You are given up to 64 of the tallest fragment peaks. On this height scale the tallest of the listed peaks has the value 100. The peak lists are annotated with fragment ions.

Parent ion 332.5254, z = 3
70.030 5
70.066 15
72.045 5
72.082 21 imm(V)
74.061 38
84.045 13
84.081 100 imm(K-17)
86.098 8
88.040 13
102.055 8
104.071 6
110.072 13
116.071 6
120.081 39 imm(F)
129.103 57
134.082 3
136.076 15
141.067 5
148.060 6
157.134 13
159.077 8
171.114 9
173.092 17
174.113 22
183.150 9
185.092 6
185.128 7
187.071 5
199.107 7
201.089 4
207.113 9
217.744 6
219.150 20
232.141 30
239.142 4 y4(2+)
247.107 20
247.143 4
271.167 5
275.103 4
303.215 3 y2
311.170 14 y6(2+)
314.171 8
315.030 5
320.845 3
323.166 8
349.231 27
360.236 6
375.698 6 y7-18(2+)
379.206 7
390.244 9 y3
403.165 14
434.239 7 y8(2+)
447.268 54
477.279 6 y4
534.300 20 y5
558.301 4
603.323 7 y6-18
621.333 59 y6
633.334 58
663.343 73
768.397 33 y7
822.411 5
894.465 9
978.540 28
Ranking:
* KVFSGSSKR (99%)
Formula: C43H74N14O13 | Calculated mass: 994.5560 Da | Mass error: -1.6 ppm | Share of listed intensity explained: 31% | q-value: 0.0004 | Measured neutral mass: 994.554 Da | Order not shown by the fragments: K8-R9

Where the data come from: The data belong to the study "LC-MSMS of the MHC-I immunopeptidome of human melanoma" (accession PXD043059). Taxonomy: Homo sapiens. Experimental condition: extract: MHC class I immunoprecipitated peptides. The workflow contained no protease digestion step. The instrument used was orbitrap.